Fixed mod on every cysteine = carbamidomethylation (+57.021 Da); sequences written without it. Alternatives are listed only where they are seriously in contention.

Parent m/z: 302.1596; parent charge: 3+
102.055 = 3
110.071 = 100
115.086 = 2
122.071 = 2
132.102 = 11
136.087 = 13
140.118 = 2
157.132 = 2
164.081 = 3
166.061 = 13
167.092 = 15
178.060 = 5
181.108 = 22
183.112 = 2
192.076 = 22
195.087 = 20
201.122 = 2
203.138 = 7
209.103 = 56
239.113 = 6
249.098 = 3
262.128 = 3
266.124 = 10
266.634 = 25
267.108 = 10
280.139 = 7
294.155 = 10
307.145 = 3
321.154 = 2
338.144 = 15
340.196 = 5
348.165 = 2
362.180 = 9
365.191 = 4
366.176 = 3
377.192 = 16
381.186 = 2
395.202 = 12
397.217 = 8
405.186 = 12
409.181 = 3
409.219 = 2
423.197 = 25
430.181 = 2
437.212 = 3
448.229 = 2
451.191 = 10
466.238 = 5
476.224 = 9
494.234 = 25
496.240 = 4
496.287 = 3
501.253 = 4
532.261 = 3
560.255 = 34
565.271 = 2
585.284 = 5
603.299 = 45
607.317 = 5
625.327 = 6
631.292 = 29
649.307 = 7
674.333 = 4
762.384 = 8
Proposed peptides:
1) AAHEVGHAL 0.99
Modifications: none | Share of listed intensity explained: 35% | Backbone bonds with an ion: 7 of 8 | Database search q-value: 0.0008 | Protein: Matrix metalloproteinase-19 (MMP19, Q99542) | Residues: 210-218
Ions assigned:
132.102: y1
203.138: y2
340.196: y3
397.217: y4
496.287: y5
625.327: y6
762.384: y7
280.139: b3
409.181: b4
565.271: b6
607.317: y6-18
262.128: b3-18
115.086: a2
381.186: a4
266.124: internal-GHA
294.155: internal-VGH
338.144: internal-AHE
348.165: internal-HEV-18
365.191: internal-VGHA
366.176: internal-HEV
423.197: internal-HEVG
437.212: internal-AHEV
102.055: E immonium
110.071: H immonium

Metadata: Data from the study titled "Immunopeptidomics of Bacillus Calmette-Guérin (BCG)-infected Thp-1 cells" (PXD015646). Recorded for this sample: organism: Homo sapiens infected with Mycobacterium bovis BCG; strain: THP-1; material: macrophage-like cells (PMA-differentiated); treatment: infection with BCG-GFP; extract: HLA class I-bound peptides (W6/32 immunoprecipitation); fraction: pooled odd HPLC fractions. Protease digestion: not performed. The measurements were made on Orbitrap Fusion Lumos.